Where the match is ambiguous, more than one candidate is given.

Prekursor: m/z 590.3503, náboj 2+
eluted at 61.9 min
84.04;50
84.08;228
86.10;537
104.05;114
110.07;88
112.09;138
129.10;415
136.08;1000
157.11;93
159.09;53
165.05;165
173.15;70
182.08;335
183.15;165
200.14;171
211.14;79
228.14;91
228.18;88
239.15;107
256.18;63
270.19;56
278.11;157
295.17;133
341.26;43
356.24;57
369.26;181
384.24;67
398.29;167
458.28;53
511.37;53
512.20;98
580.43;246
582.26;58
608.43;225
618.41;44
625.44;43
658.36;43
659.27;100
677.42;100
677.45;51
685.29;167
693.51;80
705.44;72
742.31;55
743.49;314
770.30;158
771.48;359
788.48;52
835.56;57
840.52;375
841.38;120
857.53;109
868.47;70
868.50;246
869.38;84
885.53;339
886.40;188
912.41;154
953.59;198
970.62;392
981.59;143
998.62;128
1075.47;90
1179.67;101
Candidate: RIKPIYNLY [0.99]
Modifications: none | Precursor mass error: +4.1 ppm | Matched intensity: 51% | Cleavages seen: 6 of 8 | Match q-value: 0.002 | Protein: Ubiquitin carboxyl-terminal hydrolase 32 (USP32, Q8NFA0) | Residues: 1505-1513 | Protein's organism: Homo sapiens | Residues whose order the peaks leave open: R1-I2, P4-I5
Interpreted peaks: K-NH3 immonium (84.08) | L/I immonium (86.10) | R-NH3 immonium (112.09) | Y immonium (136.08) | y1 (182.08) | b2 (270.19) | y2 (295.17) | b3 (398.29) | a5 (580.43) | b5 (608.43) | a6 (743.49) | b6 (771.48) | a7 (857.53) | b7-NH3 (868.50) | b7 (885.53) | a8 (970.62) | b8-NH3 (981.59) | b8 (998.62)

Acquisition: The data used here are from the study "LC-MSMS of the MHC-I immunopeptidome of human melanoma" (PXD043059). Biological source: Homo sapiens. Experimental condition: extract: MHC class I immunoprecipitated peptides. The peptides went into the measurement without being digested by a protease. Tandem mass spectra were obtained on orbitrap.